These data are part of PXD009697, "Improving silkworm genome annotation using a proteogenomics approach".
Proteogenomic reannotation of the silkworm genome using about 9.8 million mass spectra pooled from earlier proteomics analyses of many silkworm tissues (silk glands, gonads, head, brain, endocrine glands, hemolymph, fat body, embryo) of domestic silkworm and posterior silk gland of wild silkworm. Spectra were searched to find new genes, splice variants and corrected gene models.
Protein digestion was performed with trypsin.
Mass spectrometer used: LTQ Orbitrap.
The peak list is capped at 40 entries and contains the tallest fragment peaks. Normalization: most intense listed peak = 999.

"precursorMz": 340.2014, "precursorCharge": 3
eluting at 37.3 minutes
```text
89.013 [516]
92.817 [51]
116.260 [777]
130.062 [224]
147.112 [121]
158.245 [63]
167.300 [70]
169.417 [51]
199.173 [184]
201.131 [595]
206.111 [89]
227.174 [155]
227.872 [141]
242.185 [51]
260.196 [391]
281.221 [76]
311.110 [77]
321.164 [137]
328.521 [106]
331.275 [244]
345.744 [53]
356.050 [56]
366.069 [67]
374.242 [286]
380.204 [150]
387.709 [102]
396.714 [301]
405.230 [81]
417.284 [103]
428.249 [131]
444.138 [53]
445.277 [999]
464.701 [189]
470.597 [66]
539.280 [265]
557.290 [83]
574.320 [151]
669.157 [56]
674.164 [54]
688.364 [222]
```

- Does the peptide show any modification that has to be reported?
  No.

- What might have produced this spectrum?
  * LIFAENAIK (prob. 99%)

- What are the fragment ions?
  147.11 → y1+
260.20 → y2+
396.71 → y7++
227.17 → b2+
374.24 → b3+
445.28 → b4+
574.32 → b5+
688.36 → b6+
242.19 → y2-H2O+
428.25 → y4-NH3+
557.29 → y5-NH3+
387.71 → y7-H2O++
417.28 → a4+

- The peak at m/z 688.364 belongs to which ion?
  m/z: 688.364 | Ion: b6+ | Description: the first 6 residues (LIFAEN), charge 1+

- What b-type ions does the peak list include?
  b2, b3, b4, b5 and b6.

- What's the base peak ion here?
  m/z 445.277 is due to b4+, that is, the first 4 residues (LIFA), charge 1+.